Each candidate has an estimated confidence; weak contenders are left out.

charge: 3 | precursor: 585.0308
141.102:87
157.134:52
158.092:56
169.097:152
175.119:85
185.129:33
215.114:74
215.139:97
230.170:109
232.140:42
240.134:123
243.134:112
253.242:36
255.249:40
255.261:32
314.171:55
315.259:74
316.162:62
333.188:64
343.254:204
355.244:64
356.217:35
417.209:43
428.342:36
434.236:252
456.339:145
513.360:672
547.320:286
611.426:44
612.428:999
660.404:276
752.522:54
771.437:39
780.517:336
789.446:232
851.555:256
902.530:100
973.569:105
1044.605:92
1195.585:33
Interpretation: (+229.16)-LIGVPAALELITTGR, 99%
Modified residues: a TMT 6/10/11-plex tag on the N-terminus
Formula: C77[13C]4H142N19[15N]O22
Precursor error: -0.4 ppm
Matched intensity: 96%
Cleavages seen: 14 of 14
Observed mass: 1752.071 Da
Stretches of unproven order: none
Ions assigned: 141.10 internal PA-CO; 157.13 internal AL-CO; 158.09 y1-NH3; 169.10 internal PA; 175.12 y1; 185.13 internal AL; 215.11 y2-NH3; 215.14 internal IT; 230.17 intact tag; 232.14 y2; 240.13 internal PAA; 243.13 internal LE; 314.17 internal ALE; 315.26 a1; 316.16 y3-NH3; 333.19 y3; 343.25 b1; 356.22 internal LEL; 417.21 y4-NH3; 428.34 a2; 434.24 y4; 456.34 b2; 513.36 b3; 547.32 y5; 612.43 b4; 660.40 y6; 752.52 a6; 771.44 y7-H2O; 780.52 b6; 789.45 y7; 851.56 b7; 902.53 y8; 973.57 y9; 1044.61 y10

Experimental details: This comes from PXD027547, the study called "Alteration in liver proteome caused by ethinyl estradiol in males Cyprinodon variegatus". Sampled organism(s): Cyprinodon variegatus. Experimental condition: run type: fraction series; material: liver; sex: male; TMT mix: 5 ethinyl estradiol 100 ng/L pools and 5 solvent control (DMSO) pools; time: 7 days exposure. Digestion: trypsin. Mass spectrometer used: LTQ Orbitrap Elite.